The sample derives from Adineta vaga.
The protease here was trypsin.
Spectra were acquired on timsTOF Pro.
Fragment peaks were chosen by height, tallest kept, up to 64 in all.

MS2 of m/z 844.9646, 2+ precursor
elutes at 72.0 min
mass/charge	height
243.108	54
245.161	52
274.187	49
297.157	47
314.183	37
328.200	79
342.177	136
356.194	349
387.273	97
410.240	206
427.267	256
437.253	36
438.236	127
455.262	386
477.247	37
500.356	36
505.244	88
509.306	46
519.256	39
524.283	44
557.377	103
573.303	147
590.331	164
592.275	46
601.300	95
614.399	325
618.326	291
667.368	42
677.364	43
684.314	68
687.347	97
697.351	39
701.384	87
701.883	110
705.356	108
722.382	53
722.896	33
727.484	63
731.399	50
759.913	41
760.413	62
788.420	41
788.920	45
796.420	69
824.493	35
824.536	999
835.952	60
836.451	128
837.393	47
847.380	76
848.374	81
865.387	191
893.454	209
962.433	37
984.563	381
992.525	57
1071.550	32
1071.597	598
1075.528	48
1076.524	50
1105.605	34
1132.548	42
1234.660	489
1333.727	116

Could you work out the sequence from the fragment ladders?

Neutral precursor mass: 1687.915 Da, from m/z 844.9646 at charge 2+.

Starting from water plus a proton (19.018), the y series reads from the C-terminus:
y2 274.187: +255.169 = a mass that would fit R + V
y3 387.273: +113.086 = L/I
y4 500.356: +113.083 = L/I
y5 557.377: +57.021 = G
y6 614.399: +57.022 = G
y7 727.484: +113.085 = L/I
y8 824.536: +97.052 = P
y9 984.563: +160.027 = C(+57.02)
y10 1071.597: +87.034 = S
y11 1234.660: +163.063 = Y
y12 1333.727: +99.067 = V
Gap from the last y ion to MH+: 355.19 = an unread stretch

Start at 1.007 (a proton) and follow the b series from the N-terminus:
b(n) 356.194: +355.187 = an unread stretch
b(n) 455.262: +99.068 = V
b(n) 618.326: +163.064 = Y
b(n) 705.356: +87.030 = S
b(n) 865.387: +160.031 = C(+57.02)
b(n) 962.433: +97.046 = P
b(n) 1075.528: +113.095 = L/I
b(n) 1132.548: +57.020 = G

Reading, N- to C-terminus: (355.187 Da)VYSC(cam)PLGGLL(255.169 Da) (unresolved stretches are given as masses). Leu and Ile weigh the same, so both are written L.

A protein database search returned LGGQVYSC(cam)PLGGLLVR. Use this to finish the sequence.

The gap of 355.187 is LGGQ, calculated 355.186.
The gap of 255.169 is VR, calculated 255.170.
Peptide mass: 1687.908 Da (calculated).

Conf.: almost certain, 99%
Peak labels: 824.536 -> y8 | 1071.597 -> y10 | 1234.660 -> y11 | 455.262 -> b5 | 984.563 -> y9 | 356.194 -> b4 | 614.399 -> y6 | 618.326 -> b6 | 427.267 -> a5 | 865.387 -> b8 | 590.331 -> a6 | 342.177 -> internal-GGQV | 836.451 -> precursor-NH3^2+ | 438.236 -> b5-NH3 | 1333.727 -> y12 | 705.356 -> b7 | 557.377 -> y5 | 387.273 -> y3 | 687.347 -> b7-H2O | 601.300 -> b6-NH3 | 328.200 -> a4 | 847.380 -> b8-H2O | 727.484 -> y7 | 760.413 -> y14^2+ M+1 | 835.952 -> precursor-H2O^2+ | 243.108 -> internal-GGQ | 1076.524 -> b10 M+1 | 731.399 -> y13^2+ | 274.187 -> y2 | 1075.528 -> b10 | 837.393 -> a8 | 788.920 -> y15^2+ M+1 | 677.364 -> a7 | 1132.548 -> b11 | 667.368 -> y12^2+ | 759.913 -> y14^2+ | 788.420 -> y15^2+ | 962.433 -> b9 | 500.356 -> y4 | 437.253 -> b5-H2O